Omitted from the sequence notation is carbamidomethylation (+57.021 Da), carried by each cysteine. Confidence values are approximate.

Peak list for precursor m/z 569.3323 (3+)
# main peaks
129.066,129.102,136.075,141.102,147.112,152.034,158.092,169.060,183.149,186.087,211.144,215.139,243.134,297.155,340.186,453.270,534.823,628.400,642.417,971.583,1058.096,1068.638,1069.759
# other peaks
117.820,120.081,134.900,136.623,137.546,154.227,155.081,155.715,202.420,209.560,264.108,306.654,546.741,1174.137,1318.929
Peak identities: 340.186 int(PLE), 1068.638 y11, 628.400 y6, 534.823 y11^2+, 169.060 b2-NH3, 453.270 int(PLEI), 186.087 b2, 971.583 y10, 129.102 y1-H2O, 147.112 y1, 158.092 a2
Putative peptide: GQPLEIPGASKPGIITK (0.90)
Modified residues: none
Calculated mass: 1704.9774 Da
Backbone bonds with an ion: 5 of 16
Protein match: Aldehyde dehydrogenase 1 family member L1 (ALDH1L1, A0A671UEE5)
Protein's organism: Sparus aurata
Precursor neutral mass: 1704.975 Da
Order not fixed by the main ion series: G1-Q2, P3-I6, G8-K11, P12-T16

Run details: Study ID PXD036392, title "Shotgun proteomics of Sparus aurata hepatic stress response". Organism of origin: Sparus aurata. Experimental condition: material: liver; trial: overcrowding; time: 54 days. Proteins were proteolysed with trypsin. The data come from Q Exactive.